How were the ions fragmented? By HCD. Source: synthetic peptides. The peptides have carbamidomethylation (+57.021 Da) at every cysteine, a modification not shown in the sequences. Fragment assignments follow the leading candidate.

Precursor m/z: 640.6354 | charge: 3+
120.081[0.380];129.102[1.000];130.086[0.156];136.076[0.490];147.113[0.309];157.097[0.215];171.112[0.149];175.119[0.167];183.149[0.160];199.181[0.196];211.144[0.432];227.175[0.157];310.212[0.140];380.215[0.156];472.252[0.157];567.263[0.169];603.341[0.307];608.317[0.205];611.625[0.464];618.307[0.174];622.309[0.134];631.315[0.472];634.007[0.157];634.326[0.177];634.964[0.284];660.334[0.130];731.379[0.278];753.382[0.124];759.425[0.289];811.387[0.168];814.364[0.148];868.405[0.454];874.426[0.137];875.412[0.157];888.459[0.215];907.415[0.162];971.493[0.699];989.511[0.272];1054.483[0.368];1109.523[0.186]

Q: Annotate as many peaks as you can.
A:
129.102 → y1-H2O
971.493 → y8-H2O
611.625 → y15+++
868.405 → y14++
147.113 → y1
603.341 → y4
759.425 → y6
634.964 → parent-NH3+++
731.379 → y12++
989.511 → y8
157.097 → a2
888.459 → y7
811.387 → y13++
130.086 → y1-NH3
380.215 → y6++

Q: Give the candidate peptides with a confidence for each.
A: SPNCTEEITEGVWNRK, probability 0.99